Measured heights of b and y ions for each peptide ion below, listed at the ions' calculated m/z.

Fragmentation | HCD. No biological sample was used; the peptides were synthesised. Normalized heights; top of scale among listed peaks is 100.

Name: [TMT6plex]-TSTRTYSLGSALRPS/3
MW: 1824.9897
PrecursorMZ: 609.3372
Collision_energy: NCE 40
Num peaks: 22
106.05 5 y1
203.10 94 y2
331.22 14 b1
338.20 25 b4++
359.20 10 y3
418.25 12 b2
472.29 14 y4
513.77 17 b7++
519.30 18 b3
543.32 19 y5
570.32 11 b8++
598.83 18 b9++
630.36 26 y6
642.34 71 b10++
675.40 11 b4
677.86 80 b11++
687.38 100 y7
734.40 34 b12++
800.46 29 y8
887.49 36 y9
1050.56 16 y10
1151.61 12 y11

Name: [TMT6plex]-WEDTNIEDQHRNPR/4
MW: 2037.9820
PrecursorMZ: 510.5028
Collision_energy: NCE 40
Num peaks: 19
175.12 21 y1
271.66 3 y4++
272.17 26 y2
340.19 11 y5++
386.21 19 y3
404.22 77 y6++
416.25 40 b1
461.73 40 y7++
526.26 64 y8++
542.32 2 y4
545.29 58 b2
582.80 31 y9++
622.30 3 b13+++
639.82 19 y10++
660.32 100 b3
679.37 1 y5
690.34 3 y11++
761.37 18 b4
875.41 22 b5

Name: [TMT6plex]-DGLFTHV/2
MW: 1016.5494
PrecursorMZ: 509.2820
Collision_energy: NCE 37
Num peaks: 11
118.09 1 y1
255.15 74 y2
345.20 12 b1
356.19 9 y3
402.22 23 b2
450.74 13 b6++
503.26 1 y4
515.30 91 b3
662.37 100 b4
673.37 1 y6
763.42 85 b5

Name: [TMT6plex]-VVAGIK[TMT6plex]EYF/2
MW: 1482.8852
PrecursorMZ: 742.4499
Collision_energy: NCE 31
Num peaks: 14
166.09 1 y1
329.24 77 b1
428.31 45 b2
499.34 34 b3
513.86 27 b6++
556.37 19 b4
578.38 85 b7++
659.91 74 b8++
669.45 31 b5
815.45 32 y4
928.53 9 y5
985.56 51 y6
1056.59 68 y7
1155.66 100 y8

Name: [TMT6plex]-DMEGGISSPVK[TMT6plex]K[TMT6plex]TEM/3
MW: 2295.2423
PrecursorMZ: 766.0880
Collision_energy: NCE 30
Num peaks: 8
345.20 100 b1
605.28 67 b3
645.90 100 y7++
689.41 33 y8++
719.32 67 b5
732.93 33 y9++
846.49 33 y12++
976.53 33 y14++

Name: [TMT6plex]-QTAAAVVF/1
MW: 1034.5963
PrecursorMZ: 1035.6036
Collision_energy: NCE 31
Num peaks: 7
358.23 18 b1
459.28 17 b2
530.31 30 b3
601.35 56 b4
672.39 100 b5
771.46 92 b6
870.52 45 b7